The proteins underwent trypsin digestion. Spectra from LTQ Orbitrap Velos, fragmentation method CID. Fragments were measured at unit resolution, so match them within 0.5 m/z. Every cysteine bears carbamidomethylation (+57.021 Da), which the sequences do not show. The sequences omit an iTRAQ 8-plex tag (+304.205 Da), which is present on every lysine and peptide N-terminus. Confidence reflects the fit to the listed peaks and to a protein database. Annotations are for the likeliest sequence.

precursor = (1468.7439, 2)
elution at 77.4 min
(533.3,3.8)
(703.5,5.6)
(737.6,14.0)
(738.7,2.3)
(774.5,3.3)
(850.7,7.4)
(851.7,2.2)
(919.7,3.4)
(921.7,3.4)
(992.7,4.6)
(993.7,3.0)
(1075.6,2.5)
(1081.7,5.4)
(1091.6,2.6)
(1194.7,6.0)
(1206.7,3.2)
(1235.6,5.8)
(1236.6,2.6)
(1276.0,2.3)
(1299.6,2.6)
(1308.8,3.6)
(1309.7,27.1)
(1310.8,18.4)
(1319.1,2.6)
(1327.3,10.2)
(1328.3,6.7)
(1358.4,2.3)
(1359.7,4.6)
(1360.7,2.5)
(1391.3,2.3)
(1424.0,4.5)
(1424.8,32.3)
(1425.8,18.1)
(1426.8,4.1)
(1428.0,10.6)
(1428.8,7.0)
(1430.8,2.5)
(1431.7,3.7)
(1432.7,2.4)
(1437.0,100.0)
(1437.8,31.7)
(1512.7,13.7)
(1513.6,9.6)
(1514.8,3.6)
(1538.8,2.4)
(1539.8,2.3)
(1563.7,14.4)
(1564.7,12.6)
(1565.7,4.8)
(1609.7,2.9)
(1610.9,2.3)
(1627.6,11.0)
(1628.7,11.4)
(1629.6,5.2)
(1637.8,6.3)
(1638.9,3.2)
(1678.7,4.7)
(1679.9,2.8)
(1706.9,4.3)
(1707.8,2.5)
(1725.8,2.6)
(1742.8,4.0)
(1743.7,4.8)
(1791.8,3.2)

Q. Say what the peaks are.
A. y5 at 533.3; y7 +GL at 703.5; y8 +A at 774.5; y12 at 1299.6; y14 +NV at 1512.7; y15 +D at 1627.6; y16 +D at 1742.8; b1 +K at 737.6; b2 +I at 850.7; b4 +CA at 1081.7; b5 +L at 1194.7; b6 +D at 1309.7; b7 +D at 1424.8; b8 +N at 1538.8; b9 +V at 1637.8; y15-H2O at 1609.7; b3-H2O at 992.7; b1 M+1 at 738.7; b2 M+1 at 851.7; b6 M+1 at 1310.8; b7 M+1 at 1425.8; y14 M+1 at 1513.6; b8 M+1 at 1539.8; y15-H2O M+1 at 1610.9; y15 M+1 at 1628.7; b9 M+1 at 1638.9; y16 M+1 at 1743.7

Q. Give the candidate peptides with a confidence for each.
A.
- KICALDDNVCM(+15.99)AFAGLTADAR, probability 99%

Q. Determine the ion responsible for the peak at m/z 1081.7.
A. At m/z 1081.7: b4, corresponding to the first 4 residues (KICA), charge 1+.

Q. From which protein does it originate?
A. Proteasome subunit alpha type (rCG_38543, A6KMC6, Rattus norvegicus), residues 61 to 81 (other genes whose proteins hold it: 1).

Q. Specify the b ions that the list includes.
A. b1, b2, b4, b5, b6, b7, b8 and b9.